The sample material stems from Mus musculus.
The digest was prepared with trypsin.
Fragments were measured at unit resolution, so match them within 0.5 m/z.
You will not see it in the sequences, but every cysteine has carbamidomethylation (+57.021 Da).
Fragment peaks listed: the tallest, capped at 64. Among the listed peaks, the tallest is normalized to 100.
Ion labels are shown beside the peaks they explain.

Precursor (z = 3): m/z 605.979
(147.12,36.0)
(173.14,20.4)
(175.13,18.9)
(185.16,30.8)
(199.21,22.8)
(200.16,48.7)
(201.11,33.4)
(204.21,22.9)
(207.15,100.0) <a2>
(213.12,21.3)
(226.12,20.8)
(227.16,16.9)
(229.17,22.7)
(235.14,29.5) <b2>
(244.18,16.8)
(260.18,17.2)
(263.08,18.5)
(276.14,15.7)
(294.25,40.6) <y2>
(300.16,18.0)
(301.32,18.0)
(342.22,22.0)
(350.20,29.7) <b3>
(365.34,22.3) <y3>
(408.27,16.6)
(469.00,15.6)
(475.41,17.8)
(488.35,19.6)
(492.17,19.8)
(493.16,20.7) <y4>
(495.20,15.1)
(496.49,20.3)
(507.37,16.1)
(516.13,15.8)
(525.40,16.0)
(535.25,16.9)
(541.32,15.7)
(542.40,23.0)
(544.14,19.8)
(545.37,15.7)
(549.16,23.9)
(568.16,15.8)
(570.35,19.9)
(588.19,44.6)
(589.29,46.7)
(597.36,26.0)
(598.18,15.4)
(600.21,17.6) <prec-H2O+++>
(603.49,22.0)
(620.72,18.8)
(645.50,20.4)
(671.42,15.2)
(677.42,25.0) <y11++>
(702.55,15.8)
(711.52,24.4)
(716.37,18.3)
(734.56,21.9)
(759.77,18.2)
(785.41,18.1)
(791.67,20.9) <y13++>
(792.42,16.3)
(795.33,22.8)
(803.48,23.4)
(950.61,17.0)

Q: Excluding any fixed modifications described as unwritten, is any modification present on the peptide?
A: Yes - oxidation on M6.

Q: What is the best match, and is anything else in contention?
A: {"YADLLM[+15.9949]EKETLQAKF": "98%"}

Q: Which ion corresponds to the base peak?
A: m/z 207.15, ion a2, the first 2 residues (YA), charge 1+, minus CO.

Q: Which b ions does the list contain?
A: b2 and b3.